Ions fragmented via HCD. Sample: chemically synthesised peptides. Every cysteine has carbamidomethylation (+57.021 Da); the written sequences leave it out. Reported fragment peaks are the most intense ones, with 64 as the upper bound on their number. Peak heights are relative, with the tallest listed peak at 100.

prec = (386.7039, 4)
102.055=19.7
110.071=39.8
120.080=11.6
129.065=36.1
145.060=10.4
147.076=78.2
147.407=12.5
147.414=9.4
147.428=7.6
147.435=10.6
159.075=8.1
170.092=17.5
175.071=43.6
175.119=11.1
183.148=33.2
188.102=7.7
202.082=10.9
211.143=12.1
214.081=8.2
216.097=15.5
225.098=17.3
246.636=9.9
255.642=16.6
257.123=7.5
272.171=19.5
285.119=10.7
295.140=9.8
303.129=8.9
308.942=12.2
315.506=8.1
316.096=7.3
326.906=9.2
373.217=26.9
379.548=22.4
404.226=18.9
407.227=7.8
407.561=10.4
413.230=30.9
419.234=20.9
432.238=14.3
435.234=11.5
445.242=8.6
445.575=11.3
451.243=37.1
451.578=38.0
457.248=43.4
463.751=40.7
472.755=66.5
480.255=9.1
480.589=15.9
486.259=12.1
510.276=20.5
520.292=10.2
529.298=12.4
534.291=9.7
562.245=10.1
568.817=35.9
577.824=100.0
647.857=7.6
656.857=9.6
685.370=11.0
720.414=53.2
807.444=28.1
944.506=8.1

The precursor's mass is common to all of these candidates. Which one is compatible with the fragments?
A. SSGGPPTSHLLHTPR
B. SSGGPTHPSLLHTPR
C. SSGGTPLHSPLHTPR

C, peptide SSGGTPLHSPLHTPR. b and y ions matched: 11 for A, 12 for B and 19 for C.

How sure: 99%
Annotation: 110.071 [imm H], 145.060 [internal SG], 147.076 [a(2)+], 159.075 [internal GT], 175.071 [b(2)+], 175.119 [y(1)+], 183.148 [internal PL-CO], 202.082 [internal SGG], 211.143 [internal PL], 214.081 [b(3)-H2O+], 216.097 [internal GGT], 225.098 [internal HS], 246.636 [y(4)-H2O++], 255.642 [y(4)++], 272.171 [y(2)+], 303.129 [internal SGGT], 315.506 [y(8)+++], 373.217 [y(3)+], 404.226 [y(7)++], 419.234 [y(11)+++], 435.234 [internal PLHS], 457.248 [y(13)+++], 463.751 [y(8)-H2O++], 472.755 [y(8)++], 486.259 [y(14)+++], 510.276 [y(4)+], 520.292 [y(9)-H2O++], 529.298 [y(9)++], 568.817 [y(10)-H2O++], 577.824 [y(10)++], 647.857 [y(12)-H2O++], 656.857 [y(12)++], 685.370 [y(13)++], 720.414 [y(6)+], 807.444 [y(7)+], 944.506 [y(8)+]